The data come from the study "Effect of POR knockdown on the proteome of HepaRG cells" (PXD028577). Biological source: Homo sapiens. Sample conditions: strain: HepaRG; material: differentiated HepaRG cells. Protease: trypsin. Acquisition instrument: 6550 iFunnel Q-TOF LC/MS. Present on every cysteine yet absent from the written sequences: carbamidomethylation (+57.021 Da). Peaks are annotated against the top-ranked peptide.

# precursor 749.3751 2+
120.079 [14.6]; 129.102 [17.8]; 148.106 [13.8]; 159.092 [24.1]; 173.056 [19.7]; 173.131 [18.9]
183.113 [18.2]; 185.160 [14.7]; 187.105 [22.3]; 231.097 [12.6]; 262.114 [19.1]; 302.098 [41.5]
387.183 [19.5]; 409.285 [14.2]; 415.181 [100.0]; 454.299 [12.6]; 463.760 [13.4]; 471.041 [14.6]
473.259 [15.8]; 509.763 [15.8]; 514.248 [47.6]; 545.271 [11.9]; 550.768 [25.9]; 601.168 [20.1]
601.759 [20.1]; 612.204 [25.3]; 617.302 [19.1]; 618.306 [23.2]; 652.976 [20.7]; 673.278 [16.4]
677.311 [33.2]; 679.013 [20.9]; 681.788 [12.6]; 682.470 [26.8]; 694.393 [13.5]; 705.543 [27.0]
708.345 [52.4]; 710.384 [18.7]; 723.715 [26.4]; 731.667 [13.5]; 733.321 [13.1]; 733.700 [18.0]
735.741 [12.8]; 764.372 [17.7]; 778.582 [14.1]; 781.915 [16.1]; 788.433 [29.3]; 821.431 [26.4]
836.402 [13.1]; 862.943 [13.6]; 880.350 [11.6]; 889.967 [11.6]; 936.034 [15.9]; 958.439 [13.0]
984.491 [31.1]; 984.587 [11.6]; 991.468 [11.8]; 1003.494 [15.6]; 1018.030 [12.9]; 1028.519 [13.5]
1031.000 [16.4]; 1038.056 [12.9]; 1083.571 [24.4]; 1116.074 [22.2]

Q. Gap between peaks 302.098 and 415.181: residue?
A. Difference 113.083, in line with leucine or isoleucine (L/I) (residue mass 113.084).

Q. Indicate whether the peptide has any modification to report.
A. Yes, list carbamylation on the N-terminus.

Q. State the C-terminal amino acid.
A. R = arginine.

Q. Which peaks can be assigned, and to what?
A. y5 = 708.345 | y6 = 821.431 | y7 = 984.491 | y8 = 1083.571 | b1 = 173.056 | b2 = 302.098 | b3 = 415.181 | b4 = 514.248 | b5 = 677.311 | a3 = 387.183

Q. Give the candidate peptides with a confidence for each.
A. (carb)-EEIVYLPCIYR, probability 0.90

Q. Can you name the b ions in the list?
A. b1, b2, b3, b4 and b5.

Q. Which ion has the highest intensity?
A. m/z 415.181 is assigned as b3, that is, the first 3 residues (EEI), charge 1+.

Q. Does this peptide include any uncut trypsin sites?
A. The peptide contains none.

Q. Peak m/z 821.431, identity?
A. The peak at m/z 821.431 is y6: the last 6 residues (LPCIYR), charge 1+.